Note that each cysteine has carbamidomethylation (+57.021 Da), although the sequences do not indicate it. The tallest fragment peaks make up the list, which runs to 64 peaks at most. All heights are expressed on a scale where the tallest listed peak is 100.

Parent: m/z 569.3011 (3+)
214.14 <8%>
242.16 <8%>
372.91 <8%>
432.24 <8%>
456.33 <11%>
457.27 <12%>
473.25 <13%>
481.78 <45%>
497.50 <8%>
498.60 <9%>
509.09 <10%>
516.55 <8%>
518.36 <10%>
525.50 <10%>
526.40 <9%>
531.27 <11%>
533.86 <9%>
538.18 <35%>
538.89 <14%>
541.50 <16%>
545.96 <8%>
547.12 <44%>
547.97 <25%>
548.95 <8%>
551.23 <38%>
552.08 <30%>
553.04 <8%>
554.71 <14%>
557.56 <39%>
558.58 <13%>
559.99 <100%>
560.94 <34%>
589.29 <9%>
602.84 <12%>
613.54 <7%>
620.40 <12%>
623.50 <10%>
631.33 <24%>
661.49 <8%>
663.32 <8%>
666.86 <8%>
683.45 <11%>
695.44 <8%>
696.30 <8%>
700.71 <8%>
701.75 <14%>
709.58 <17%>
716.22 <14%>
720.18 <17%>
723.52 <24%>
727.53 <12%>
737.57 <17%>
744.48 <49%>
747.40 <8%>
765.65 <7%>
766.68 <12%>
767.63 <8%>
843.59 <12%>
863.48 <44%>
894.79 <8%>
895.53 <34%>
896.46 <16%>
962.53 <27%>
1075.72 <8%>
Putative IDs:
  [Carbamyl]-RSGLYDQVIEQLNK, 80%
Ions assigned: y6 2+ 372.91, b7 2+ 432.24, b4 457.27, b8 2+ 481.78, b9 2+ 538.18, b10 2+ 602.84, y5-H2O 613.54, b5 620.40, y5 631.33, b11 2+ 666.86, b12 2+ 723.52, y6-NH3 727.53, y6 744.48, y7 843.59, b7 863.48, b8 962.53, b9 1075.72

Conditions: Source organism: Bacillus subtilis subsp. subtilis str. 168. Sample conditions: strain: 168 trp+; material: cells; extract: Lys-C digest; method: LTQ Orbitrap Elite, CID. The experiment used CID for fragmentation. Low-resolution MS/MS; allow 0.5 m/z on fragment masses.